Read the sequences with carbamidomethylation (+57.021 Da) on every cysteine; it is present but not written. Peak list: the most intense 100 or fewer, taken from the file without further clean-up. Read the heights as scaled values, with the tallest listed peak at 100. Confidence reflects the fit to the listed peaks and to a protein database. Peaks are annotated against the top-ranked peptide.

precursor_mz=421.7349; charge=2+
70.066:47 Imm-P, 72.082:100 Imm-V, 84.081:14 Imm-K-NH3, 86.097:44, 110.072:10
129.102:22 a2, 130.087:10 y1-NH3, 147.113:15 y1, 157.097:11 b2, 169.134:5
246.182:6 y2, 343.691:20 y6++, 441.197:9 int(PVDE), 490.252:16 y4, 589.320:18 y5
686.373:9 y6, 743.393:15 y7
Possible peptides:
1. VGPVDEVK (0.99)
Mods: none; Calculated mass: 841.4545 Da; Mass error: +0.8 ppm; Explained intensity: 84%; Cleavages seen: 6 of 7; Protein match: Cathepsin D (Ctsd, P24268); Residues: 297-304

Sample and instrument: The sample analysed here came from Rattus norvegicus. The sample: method: nanoLC-MS/MS, data-dependent acquisition, label-free. Cleavage enzyme: trypsin.